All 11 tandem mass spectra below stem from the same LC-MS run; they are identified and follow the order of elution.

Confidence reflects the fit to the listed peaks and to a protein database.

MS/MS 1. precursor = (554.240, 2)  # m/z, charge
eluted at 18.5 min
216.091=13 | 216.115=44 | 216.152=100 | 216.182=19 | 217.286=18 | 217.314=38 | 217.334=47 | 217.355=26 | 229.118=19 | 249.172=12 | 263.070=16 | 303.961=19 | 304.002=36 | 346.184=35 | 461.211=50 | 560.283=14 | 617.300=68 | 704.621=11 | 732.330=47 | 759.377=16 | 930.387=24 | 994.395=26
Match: IDM[Oxidation]DGVDNGR (prob. 0.99)
Peak annotations:
216.091=13 <n/a> | 216.115=44 <n/a> | 216.152=100 <n/a> | 216.182=19 <n/a> | 217.286=18 <n/a> | 217.314=38 <n/a> | 217.334=47 <n/a> | 217.355=26 <n/a> | 229.118=19 <b2> | 249.172=12 <n/a> | 263.070=16 <n/a> | 303.961=19 <n/a> | 304.002=36 <n/a> | 346.184=35 <y3> | 461.211=50 <y4> | 560.283=14 <y5> | 617.300=68 <y6> | 704.621=11 <n/a> | 732.330=47 <y7> | 759.377=16 <n/a> | 930.387=24 <y9-CH4SO> | 994.395=26 <y9>

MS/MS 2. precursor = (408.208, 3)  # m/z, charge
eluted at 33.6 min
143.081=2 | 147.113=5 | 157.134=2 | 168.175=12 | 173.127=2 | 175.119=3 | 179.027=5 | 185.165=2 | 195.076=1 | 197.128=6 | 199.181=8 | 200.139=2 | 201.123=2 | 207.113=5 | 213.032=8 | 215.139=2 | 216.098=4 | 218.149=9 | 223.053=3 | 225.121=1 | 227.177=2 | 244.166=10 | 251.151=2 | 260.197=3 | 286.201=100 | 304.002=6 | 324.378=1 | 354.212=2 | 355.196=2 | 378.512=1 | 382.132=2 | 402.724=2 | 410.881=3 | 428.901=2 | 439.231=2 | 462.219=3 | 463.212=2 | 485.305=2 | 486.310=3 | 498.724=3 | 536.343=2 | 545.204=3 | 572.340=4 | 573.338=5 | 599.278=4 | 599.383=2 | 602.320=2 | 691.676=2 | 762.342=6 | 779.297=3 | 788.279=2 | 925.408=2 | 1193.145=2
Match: LLAYYHEDAK (prob. 0.99)
Peak annotations:
143.081=2 <n/a> | 147.113=5 <y1> | 157.134=2 <n/a> | 168.175=12 <n/a> | 173.127=2 <n/a> | 175.119=3 <n/a> | 179.027=5 <n/a> | 185.165=2 <n/a> | 195.076=1 <n/a> | 197.128=6 <n/a> | 199.181=8 <a2> | 200.139=2 <y2-H2O> | 201.123=2 <y2-NH3> | 207.113=5 <n/a> | 213.032=8 <n/a> | 215.139=2 <n/a> | 216.098=4 <n/a> | 218.149=9 <y2> | 223.053=3 <n/a> | 225.121=1 <n/a> | 227.177=2 <b2> | 244.166=10 <n/a> | 251.151=2 <n/a> | 260.197=3 <n/a> | 286.201=100 <n/a> | 304.002=6 <n/a> | 324.378=1 <n/a> | 354.212=2 <n/a> | 355.196=2 <n/a> | 378.512=1 <n/a> | 382.132=2 <n/a> | 402.724=2 <n/a> | 410.881=3 <n/a> | 428.901=2 <n/a> | 439.231=2 <n/a> | 462.219=3 <y4> | 463.212=2 <y7²⁺> | 485.305=2 <n/a> | 486.310=3 <n/a> | 498.724=3 <y8²⁺> | 536.343=2 <n/a> | 545.204=3 <n/a> | 572.340=4 <n/a> | 573.338=5 <n/a> | 599.278=4 <y5> | 599.383=2 <n/a> | 602.320=2 <n/a> | 691.676=2 <n/a> | 762.342=6 <y6> | 779.297=3 <n/a> | 788.279=2 <n/a> | 925.408=2 <y7> | 1193.145=2 <n/a>

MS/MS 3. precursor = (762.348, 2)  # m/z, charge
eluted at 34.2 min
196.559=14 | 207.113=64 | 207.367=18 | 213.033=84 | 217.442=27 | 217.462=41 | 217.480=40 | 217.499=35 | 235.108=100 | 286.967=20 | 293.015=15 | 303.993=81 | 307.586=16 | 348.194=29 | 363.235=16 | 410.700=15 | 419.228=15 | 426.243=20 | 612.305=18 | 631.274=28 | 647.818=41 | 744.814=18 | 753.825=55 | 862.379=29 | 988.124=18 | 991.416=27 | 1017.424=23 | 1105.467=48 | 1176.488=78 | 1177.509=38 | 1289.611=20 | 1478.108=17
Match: AYIANEEDNIDEK (prob. 0.90)
Peak annotations:
196.559=14 <n/a> | 207.113=64 <a2> | 207.367=18 <n/a> | 213.033=84 <n/a> | 217.442=27 <n/a> | 217.462=41 <n/a> | 217.480=40 <n/a> | 217.499=35 <n/a> | 235.108=100 <b2> | 286.967=20 <n/a> | 293.015=15 <n/a> | 303.993=81 <n/a> | 307.586=16 <n/a> | 348.194=29 <b3> | 363.235=16 <n/a> | 410.700=15 <n/a> | 419.228=15 <b4> | 426.243=20 <n/a> | 612.305=18 <n/a> | 631.274=28 <n/a> | 647.818=41 <n/a> | 744.814=18 <n/a> | 753.825=55 <precursor-NH3²⁺> | 862.379=29 <y7> | 988.124=18 <n/a> | 991.416=27 <y8> | 1017.424=23 <n/a> | 1105.467=48 <y9> | 1176.488=78 <y10> | 1177.509=38 <n/a> | 1289.611=20 <y11> | 1478.108=17 <n/a>

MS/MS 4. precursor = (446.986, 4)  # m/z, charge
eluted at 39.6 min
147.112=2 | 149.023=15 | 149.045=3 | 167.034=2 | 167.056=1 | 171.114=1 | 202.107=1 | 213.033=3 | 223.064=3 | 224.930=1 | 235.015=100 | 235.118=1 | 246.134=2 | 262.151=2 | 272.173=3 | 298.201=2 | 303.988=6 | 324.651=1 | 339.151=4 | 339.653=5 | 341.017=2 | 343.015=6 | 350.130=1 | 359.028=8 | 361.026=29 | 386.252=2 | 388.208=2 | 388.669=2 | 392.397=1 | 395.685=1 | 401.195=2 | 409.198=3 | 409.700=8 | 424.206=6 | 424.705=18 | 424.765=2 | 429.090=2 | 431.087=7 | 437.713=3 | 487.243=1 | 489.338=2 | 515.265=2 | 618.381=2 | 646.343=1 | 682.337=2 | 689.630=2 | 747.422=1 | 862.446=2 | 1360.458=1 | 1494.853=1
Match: IGAPHFTAQDEETLKK (prob. 0.90)
Peak annotations:
147.112=2 <y1> | 149.023=15 <n/a> | 149.045=3 <n/a> | 167.034=2 <n/a> | 167.056=1 <n/a> | 171.114=1 <b2> | 202.107=1 <n/a> | 213.033=3 <n/a> | 223.064=3 <n/a> | 224.930=1 <n/a> | 235.015=100 <n/a> | 235.118=1 <n/a> | 246.134=2 <n/a> | 262.151=2 <n/a> | 272.173=3 <n/a> | 298.201=2 <n/a> | 303.988=6 <n/a> | 324.651=1 <n/a> | 339.151=4 <n/a> | 339.653=5 <n/a> | 341.017=2 <n/a> | 343.015=6 <n/a> | 350.130=1 <n/a> | 359.028=8 <n/a> | 361.026=29 <n/a> | 386.252=2 <n/a> | 388.208=2 <y10³⁺> | 388.669=2 <n/a> | 392.397=1 <n/a> | 395.685=1 <n/a> | 401.195=2 <n/a> | 409.198=3 <n/a> | 409.700=8 <n/a> | 424.206=6 <n/a> | 424.705=18 <n/a> | 424.765=2 <n/a> | 429.090=2 <n/a> | 431.087=7 <n/a> | 437.713=3 <n/a> | 487.243=1 <y8-NH3²⁺> | 489.338=2 <y4> | 515.265=2 <y13³⁺> | 618.381=2 <y5> | 646.343=1 <y11-H2O²⁺> | 682.337=2 <n/a> | 689.630=2 <n/a> | 747.422=1 <y6> | 862.446=2 <y7> | 1360.458=1 <n/a> | 1494.853=1 <n/a>

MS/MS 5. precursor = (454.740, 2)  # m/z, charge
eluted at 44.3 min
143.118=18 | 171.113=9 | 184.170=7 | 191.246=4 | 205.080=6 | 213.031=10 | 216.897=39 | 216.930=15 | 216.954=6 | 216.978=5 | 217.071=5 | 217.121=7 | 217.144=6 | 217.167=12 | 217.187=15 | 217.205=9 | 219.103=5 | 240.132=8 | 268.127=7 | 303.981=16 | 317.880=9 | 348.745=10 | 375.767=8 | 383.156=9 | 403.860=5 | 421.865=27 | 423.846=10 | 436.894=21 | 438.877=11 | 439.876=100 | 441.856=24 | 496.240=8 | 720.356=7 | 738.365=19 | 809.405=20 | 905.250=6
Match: VAELDFSK (prob. 0.90)
Peak annotations:
143.118=18 <a2> | 171.113=9 <b2> | 184.170=7 <n/a> | 191.246=4 <n/a> | 205.080=6 <n/a> | 213.031=10 <n/a> | 216.897=39 <n/a> | 216.930=15 <n/a> | 216.954=6 <n/a> | 216.978=5 <n/a> | 217.071=5 <n/a> | 217.121=7 <y2-NH3> | 217.144=6 <n/a> | 217.167=12 <n/a> | 217.187=15 <n/a> | 217.205=9 <n/a> | 219.103=5 <n/a> | 240.132=8 <n/a> | 268.127=7 <n/a> | 303.981=16 <n/a> | 317.880=9 <n/a> | 348.745=10 <n/a> | 375.767=8 <n/a> | 383.156=9 <n/a> | 403.860=5 <n/a> | 421.865=27 <n/a> | 423.846=10 <n/a> | 436.894=21 <n/a> | 438.877=11 <n/a> | 439.876=100 <n/a> | 441.856=24 <n/a> | 496.240=8 <y4> | 720.356=7 <y6-H2O> | 738.365=19 <y6> | 809.405=20 <y7> | 905.250=6 <n/a>

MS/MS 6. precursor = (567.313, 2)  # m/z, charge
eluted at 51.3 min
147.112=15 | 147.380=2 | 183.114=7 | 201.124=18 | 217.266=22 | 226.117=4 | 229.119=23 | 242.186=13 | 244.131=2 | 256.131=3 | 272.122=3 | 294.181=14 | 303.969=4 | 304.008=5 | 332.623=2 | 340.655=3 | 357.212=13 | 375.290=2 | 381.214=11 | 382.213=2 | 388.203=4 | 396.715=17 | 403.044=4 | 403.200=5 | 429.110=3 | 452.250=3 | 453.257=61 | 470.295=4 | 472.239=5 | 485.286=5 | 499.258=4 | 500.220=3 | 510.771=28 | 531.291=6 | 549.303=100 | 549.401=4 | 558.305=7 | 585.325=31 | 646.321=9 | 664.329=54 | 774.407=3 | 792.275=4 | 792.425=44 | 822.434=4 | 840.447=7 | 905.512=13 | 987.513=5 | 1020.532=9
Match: LDIKDPASFK (prob. 0.99)
Peak annotations:
147.112=15 <y1> | 147.380=2 <n/a> | 183.114=7 <n/a> | 201.124=18 <a2> | 217.266=22 <n/a> | 226.117=4 <n/a> | 229.119=23 <b2> | 242.186=13 <internal-IK> | 244.131=2 <internal-KD> | 256.131=3 <internal-PAS> | 272.122=3 <n/a> | 294.181=14 <y2> | 303.969=4 <n/a> | 304.008=5 <n/a> | 332.623=2 <n/a> | 340.655=3 <n/a> | 357.212=13 <internal-DIK> | 375.290=2 <n/a> | 381.214=11 <y3> | 382.213=2 <n/a> | 388.203=4 <y7-NH3²⁺> | 396.715=17 <y7²⁺> | 403.044=4 <n/a> | 403.200=5 <internal-PASF> | 429.110=3 <n/a> | 452.250=3 <y4> | 453.257=61 <y8²⁺> | 470.295=4 <b4> | 472.239=5 <internal-DIKD> | 485.286=5 <n/a> | 499.258=4 <n/a> | 500.220=3 <n/a> | 510.771=28 <y9²⁺> | 531.291=6 <y5-H2O> | 549.303=100 <y5> | 549.401=4 <n/a> | 558.305=7 <precursor-H2O²⁺> | 585.325=31 <b5> | 646.321=9 <y6-H2O> | 664.329=54 <y6> | 774.407=3 <y7-H2O> | 792.275=4 <n/a> | 792.425=44 <y7> | 822.434=4 <b8-H2O> | 840.447=7 <b8> | 905.512=13 <y8> | 987.513=5 <b9> | 1020.532=9 <y9>

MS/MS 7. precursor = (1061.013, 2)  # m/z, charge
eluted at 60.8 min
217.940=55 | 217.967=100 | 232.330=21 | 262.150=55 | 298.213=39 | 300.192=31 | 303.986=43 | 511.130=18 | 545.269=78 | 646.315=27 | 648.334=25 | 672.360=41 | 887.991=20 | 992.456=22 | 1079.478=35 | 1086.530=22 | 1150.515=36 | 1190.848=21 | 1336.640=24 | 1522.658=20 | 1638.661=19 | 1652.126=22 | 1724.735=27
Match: LALVSDADSVASAM[Oxidation]QTPADSR (prob. 0.99)
Peak annotations:
217.940=55 <n/a> | 217.967=100 <n/a> | 232.330=21 <n/a> | 262.150=55 <y2> | 298.213=39 <b3> | 300.192=31 <internal-LVS> | 303.986=43 <n/a> | 511.130=18 <n/a> | 545.269=78 <y5> | 646.315=27 <y6> | 648.334=25 <n/a> | 672.360=41 <n/a> | 887.991=20 <n/a> | 992.456=22 <y9> | 1079.478=35 <y10> | 1086.530=22 <n/a> | 1150.515=36 <y11> | 1190.848=21 <n/a> | 1336.640=24 <n/a> | 1522.658=20 <y15> | 1638.661=19 <n/a> | 1652.126=22 <n/a> | 1724.735=27 <y17>

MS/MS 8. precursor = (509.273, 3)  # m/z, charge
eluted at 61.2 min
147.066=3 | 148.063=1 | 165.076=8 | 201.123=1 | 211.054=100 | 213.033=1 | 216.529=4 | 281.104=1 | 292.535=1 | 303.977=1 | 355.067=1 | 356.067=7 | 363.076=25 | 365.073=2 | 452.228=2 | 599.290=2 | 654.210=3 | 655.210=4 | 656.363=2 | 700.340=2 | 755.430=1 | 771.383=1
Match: KEEIVGVATFYNR (prob. 0.90)
Peak annotations:
147.066=3 <n/a> | 148.063=1 <n/a> | 165.076=8 <n/a> | 201.123=1 <n/a> | 211.054=100 <n/a> | 213.033=1 <n/a> | 216.529=4 <n/a> | 281.104=1 <n/a> | 292.535=1 <n/a> | 303.977=1 <n/a> | 355.067=1 <n/a> | 356.067=7 <n/a> | 363.076=25 <n/a> | 365.073=2 <n/a> | 452.228=2 <y3> | 599.290=2 <y4> | 654.210=3 <n/a> | 655.210=4 <n/a> | 656.363=2 <b6> | 700.340=2 <y5> | 755.430=1 <b7> | 771.383=1 <y6>

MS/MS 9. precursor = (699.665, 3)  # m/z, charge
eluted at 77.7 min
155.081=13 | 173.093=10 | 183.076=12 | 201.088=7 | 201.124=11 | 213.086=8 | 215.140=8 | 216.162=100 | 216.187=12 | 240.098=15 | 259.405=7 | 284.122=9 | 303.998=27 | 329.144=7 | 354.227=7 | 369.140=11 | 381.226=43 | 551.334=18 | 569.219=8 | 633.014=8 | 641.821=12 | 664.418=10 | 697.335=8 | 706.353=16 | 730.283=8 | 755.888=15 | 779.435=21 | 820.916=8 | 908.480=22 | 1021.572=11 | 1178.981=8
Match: EAEQEVENM[Oxidation]LEDLGLPHK (prob. 0.99)
Peak annotations:
155.081=13 <n/a> | 173.093=10 <a2> | 183.076=12 <b2-H2O> | 201.088=7 <b2> | 201.124=11 <n/a> | 213.086=8 <n/a> | 215.140=8 <n/a> | 216.162=100 <n/a> | 216.187=12 <n/a> | 240.098=15 <n/a> | 259.405=7 <n/a> | 284.122=9 <n/a> | 303.998=27 <n/a> | 329.144=7 <n/a> | 354.227=7 <n/a> | 369.140=11 <n/a> | 381.226=43 <y3> | 551.334=18 <y5> | 569.219=8 <b5-H2O> | 633.014=8 <n/a> | 641.821=12 <y11²⁺> | 664.418=10 <y6> | 697.335=8 <y12-H2O²⁺> | 706.353=16 <y12²⁺> | 730.283=8 <n/a> | 755.888=15 <y13²⁺> | 779.435=21 <y7> | 820.916=8 <n/a> | 908.480=22 <y8> | 1021.572=11 <y9> | 1178.981=8 <n/a>

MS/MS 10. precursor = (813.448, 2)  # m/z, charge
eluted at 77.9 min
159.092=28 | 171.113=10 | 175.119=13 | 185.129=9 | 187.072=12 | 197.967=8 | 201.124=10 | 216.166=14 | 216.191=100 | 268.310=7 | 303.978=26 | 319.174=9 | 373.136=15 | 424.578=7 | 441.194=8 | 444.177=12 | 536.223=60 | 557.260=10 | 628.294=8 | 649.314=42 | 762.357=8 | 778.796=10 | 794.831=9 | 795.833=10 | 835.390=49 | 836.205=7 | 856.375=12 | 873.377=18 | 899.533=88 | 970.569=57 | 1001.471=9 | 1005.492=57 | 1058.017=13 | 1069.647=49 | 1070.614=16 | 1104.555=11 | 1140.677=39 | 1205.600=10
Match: GEADIAVAPLTLTAQR (prob. 0.90)
Peak annotations:
159.092=28 <n/a> | 171.113=10 <n/a> | 175.119=13 <y1> | 185.129=9 <n/a> | 187.072=12 <b2> | 197.967=8 <n/a> | 201.124=10 <n/a> | 216.166=14 <n/a> | 216.191=100 <n/a> | 268.310=7 <n/a> | 303.978=26 <n/a> | 319.174=9 <n/a> | 373.136=15 <b4> | 424.578=7 <n/a> | 441.194=8 <n/a> | 444.177=12 <n/a> | 536.223=60 <n/a> | 557.260=10 <b6> | 628.294=8 <n/a> | 649.314=42 <n/a> | 762.357=8 <n/a> | 778.796=10 <n/a> | 794.831=9 <n/a> | 795.833=10 <n/a> | 835.390=49 <n/a> | 836.205=7 <n/a> | 856.375=12 <n/a> | 873.377=18 <n/a> | 899.533=88 <y8> | 970.569=57 <y9> | 1001.471=9 <n/a> | 1005.492=57 <n/a> | 1058.017=13 <n/a> | 1069.647=49 <y10> | 1070.614=16 <n/a> | 1104.555=11 <n/a> | 1140.677=39 <y11> | 1205.600=10 <n/a>
Likely also present: IASEETNQPTC[Carbamidomethyl]TVGLWIGC[Carbamidomethyl]GSR/3 at m/z 812.71, with b2 = 185.129; y3 = 319.174; y5 = 536.223; y6 = 649.314; y7 = 835.390; y9 = 1005.492

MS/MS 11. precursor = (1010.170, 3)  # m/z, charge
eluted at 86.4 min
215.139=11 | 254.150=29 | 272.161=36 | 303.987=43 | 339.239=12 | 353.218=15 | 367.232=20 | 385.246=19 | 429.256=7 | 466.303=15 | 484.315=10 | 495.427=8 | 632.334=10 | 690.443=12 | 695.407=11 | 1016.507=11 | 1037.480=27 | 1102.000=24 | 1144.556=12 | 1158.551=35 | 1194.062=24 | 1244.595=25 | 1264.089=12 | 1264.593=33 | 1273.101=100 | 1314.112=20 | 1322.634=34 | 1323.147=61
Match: GLTIVGTALEGTYLENHDQGQQAEQSLR (prob. 0.90)
Peak annotations:
215.139=11 <internal-LT> | 254.150=29 <b3-H2O> | 272.161=36 <b3> | 303.987=43 <n/a> | 339.239=12 <n/a> | 353.218=15 <n/a> | 367.232=20 <b4-H2O> | 385.246=19 <b4> | 429.256=7 <n/a> | 466.303=15 <b5-H2O> | 484.315=10 <b5> | 495.427=8 <n/a> | 632.334=10 <y5> | 690.443=12 <n/a> | 695.407=11 <b8-H2O> | 1016.507=11 <y9> | 1037.480=27 <y18²⁺> | 1102.000=24 <y19²⁺> | 1144.556=12 <y10> | 1158.551=35 <y20²⁺> | 1194.062=24 <y21²⁺> | 1244.595=25 <y22²⁺> | 1264.089=12 <y23-H2O²⁺> | 1264.593=33 <y23-NH3²⁺> | 1273.101=100 <y23²⁺> | 1314.112=20 <y24-NH3²⁺> | 1322.634=34 <y24²⁺> | 1323.147=61 <y24²⁺+i>

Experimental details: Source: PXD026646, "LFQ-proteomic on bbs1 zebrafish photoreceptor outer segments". Species sampled: Danio rerio. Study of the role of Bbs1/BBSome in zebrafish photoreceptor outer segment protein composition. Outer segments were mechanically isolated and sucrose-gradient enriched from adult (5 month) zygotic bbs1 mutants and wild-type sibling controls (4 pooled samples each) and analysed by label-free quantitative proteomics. The sample: material: photoreceptor outer segments (retina); genotype: wild type sibling; time: adult, 5 months; extract: sucrose gradient enriched outer segments. Digestion protease: trypsin. Spectra were acquired by HCD fragmentation; the instrument was Q Exactive HF.